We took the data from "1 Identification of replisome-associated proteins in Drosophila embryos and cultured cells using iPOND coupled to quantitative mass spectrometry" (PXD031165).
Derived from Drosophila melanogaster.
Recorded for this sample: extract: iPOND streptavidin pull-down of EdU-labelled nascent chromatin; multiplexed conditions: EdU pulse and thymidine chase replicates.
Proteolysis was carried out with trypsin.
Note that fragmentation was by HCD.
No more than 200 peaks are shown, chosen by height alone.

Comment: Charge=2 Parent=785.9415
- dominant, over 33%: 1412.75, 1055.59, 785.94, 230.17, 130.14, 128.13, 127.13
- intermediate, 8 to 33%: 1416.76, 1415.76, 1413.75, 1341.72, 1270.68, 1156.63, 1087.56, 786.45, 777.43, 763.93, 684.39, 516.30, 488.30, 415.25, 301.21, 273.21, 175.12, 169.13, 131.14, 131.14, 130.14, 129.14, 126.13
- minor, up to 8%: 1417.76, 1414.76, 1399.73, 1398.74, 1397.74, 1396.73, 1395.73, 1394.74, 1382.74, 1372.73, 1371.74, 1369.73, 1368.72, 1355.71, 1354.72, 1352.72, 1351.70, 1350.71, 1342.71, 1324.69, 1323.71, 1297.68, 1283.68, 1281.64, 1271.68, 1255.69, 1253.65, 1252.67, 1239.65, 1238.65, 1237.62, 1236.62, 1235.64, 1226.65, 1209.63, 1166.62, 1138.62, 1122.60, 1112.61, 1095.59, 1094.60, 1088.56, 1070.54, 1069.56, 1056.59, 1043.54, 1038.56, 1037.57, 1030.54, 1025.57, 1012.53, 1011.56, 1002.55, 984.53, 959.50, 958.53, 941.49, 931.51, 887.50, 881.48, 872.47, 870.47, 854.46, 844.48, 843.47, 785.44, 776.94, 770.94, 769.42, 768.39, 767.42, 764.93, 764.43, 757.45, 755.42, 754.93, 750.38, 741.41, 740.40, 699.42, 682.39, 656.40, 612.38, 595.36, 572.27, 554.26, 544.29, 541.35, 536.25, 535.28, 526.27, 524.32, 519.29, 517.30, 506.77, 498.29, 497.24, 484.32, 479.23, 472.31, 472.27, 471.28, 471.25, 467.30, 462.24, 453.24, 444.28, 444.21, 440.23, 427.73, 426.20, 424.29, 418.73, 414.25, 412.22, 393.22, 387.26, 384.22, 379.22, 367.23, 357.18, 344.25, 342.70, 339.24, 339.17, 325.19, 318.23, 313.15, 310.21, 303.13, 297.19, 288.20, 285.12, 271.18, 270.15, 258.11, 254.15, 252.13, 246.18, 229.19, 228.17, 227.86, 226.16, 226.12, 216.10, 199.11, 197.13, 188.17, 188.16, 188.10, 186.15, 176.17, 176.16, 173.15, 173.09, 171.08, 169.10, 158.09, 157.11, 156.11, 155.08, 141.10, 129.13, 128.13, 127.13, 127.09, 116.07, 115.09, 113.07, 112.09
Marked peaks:
y1 +R	175.12
y2 +L	288.20
y4 +PV	484.32
y5 +G	541.35
y6 +A	612.38
y7 +S	699.42
y9 +TS	887.50
y10 +A	958.53
y11 +P	1055.59
y12 +T	1156.63
y13 +N	1270.68
b1 +[TMT6plex]-A	301.21
b2 +N	415.25
b3 +T	516.30
b5 +PA	684.39
b7 +TS	872.47
b8 +S	959.50
b9 +A	1030.54
b10 +G	1087.56
b12 +PV	1283.68
y1-H2O	157.11
y1-NH3	158.09
y2-NH3	271.18
y4-NH3	467.30
y5-NH3	524.32
y6-NH3	595.36
y7-NH3	682.39
y8-NH3	769.42
y9-NH3	870.47
y11-H2O	1037.57
y11-NH3	1038.56
y11-H2O++	519.29
y12-H2O	1138.62
y13-H2O	1252.67
y13-NH3	1253.65
b3-H2O	498.29
b6-H2O	767.42
b7-H2O	854.46
b8-H2O	941.49
b9-H2O	1012.53
b10-H2O	1069.56
b10-NH3	1070.54
a1	273.21
a2	387.26
a3	488.30
a5	656.40
a7	844.48
a8	931.51
a9	1002.55
a12	1255.69
parent-H2O++	776.94
parent-NH3++	777.43
parent++	785.94
int GP-CO	127.09
int PA-CO	141.10
int GP	155.08
int PA	169.10
int PV-CO	169.13
int AT	173.09
int NT-CO	188.10
int PV	197.13
int TP	199.11
int NT	216.10
int AGP	226.12
int TPA-H2O	252.13
int GPV	254.15
int TPA	270.15
int SSAG	303.13
int PVL	310.21
int NTP	313.15
int AGPV	325.19
int PATS	357.18
int GPVL	367.23
int PATSS	444.21
Imm-R-NH3	112.09
tag ion	230.17
reporter	126.13
reporter	127.13
reporter	127.13
reporter	128.13
reporter	128.13
reporter	129.13
reporter	129.14
reporter	130.14
reporter	130.14
reporter	131.14
reporter	131.14
b3 13C	517.30
parent++ 13C	786.45
y11 13C	1056.59
b10 13C	1088.56
y13 13C	1271.68
First choice: [TMT6plex]-ANTPATSSAGPVLR [confident, 99%]
Mods: a TMT 6/10/11-plex tag on the N-terminus | Explained intensity: 74% | From protein: Cyclope, isoform A (cype, Q9VMS1) | Position in protein: 2-15 | Taxon: Drosophila melanogaster